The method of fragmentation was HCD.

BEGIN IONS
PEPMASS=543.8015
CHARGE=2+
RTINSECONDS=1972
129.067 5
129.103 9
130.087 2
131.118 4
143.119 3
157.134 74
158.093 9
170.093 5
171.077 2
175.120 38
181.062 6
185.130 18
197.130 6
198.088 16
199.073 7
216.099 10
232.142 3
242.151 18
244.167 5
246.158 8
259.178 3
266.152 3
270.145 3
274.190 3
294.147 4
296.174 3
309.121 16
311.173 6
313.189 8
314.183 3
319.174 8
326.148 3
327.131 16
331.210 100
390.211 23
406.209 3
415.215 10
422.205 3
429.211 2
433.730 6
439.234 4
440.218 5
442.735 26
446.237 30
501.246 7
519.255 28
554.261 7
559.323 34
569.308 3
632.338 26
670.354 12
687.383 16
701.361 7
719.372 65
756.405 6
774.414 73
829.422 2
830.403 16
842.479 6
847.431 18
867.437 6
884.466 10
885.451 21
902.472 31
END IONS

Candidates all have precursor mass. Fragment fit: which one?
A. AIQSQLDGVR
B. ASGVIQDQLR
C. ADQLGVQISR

Option: A; peptide: AIQSQLDGVR. Count of matched b and y ions: 10 for A, 2 for B and 1 for C.

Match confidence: 99%
Matched peaks: y1 (175.120), y2 (274.190), y3 (331.210), y4 (446.237), y5 (559.323), y6 (687.383), y7 (774.414), y8 (902.472), b2 (185.130), b3 (313.189), y1-NH3 (158.093), y3-NH3 (314.183), y4-NH3 (429.211), y6-NH3 (670.354), y7-H2O (756.405), y8-H2O (884.466), y8-NH3 (885.451), y8-H2O^2+ (442.735), a2 (157.134), internal QS-H2O (198.088), internal QS (216.099), internal IQ (242.151)